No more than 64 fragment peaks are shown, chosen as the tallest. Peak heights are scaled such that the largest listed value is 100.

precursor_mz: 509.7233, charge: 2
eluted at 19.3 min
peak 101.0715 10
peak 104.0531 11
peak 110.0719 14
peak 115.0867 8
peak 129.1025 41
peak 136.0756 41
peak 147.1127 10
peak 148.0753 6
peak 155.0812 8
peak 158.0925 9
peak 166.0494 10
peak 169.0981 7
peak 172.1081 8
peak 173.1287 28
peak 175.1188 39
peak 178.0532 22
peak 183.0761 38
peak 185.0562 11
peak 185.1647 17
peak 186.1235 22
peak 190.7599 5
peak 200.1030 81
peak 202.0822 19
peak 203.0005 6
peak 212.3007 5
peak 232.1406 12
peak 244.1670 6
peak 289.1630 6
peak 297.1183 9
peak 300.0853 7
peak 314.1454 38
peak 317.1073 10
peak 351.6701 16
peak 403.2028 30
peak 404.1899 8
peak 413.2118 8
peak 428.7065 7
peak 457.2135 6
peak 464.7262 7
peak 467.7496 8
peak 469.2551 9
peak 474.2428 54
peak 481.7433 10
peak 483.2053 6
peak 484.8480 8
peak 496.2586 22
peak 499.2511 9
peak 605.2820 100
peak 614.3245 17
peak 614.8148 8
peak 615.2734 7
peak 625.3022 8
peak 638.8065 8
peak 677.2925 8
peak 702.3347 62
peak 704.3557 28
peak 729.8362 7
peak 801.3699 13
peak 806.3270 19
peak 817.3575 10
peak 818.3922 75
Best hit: SNDPMNQGR - firm, 99%
Molecular formula: C38H63N15O16S
Calculated mass: 1017.4298 Da
Mass error: +2.2 ppm
Explained intensity: 33%
Bond coverage: 6 of 8
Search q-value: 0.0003
Observed mass: 1017.432 Da
Residues whose order the peaks leave open: S1-N2, N6-Q7
Assignments:
- y5, 605.28
- y6, 702.33
- y4, 474.24
- y1, 175.12
- b2, 202.08
- y6(2+), 351.67
- y2, 232.14
- M immonium, 104.05
- b2-17, 185.06
- y7, 817.36
- Q immonium, 101.07
- b3, 317.11
- y1-17, 158.09
- b3-17, 300.09
- y4-17, 457.21
Probable second peptide in the scan: AQNVMAGNGR [z=2] - b2 200.10, b3 314.15, y4 403.20, b4 413.21, y8 818.39

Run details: Sample species: Homo sapiens. Sample conditions: strain: HEK293; material: cultured cells; genotype: expressing wild-type SELENON (FLAG-tagged); treatment: sodium selenite; dose: 1 µM; extract: whole-cell lysate, gel-separated. The digest was prepared with trypsin. Which instrument and fragmentation? Q Exactive and HCD.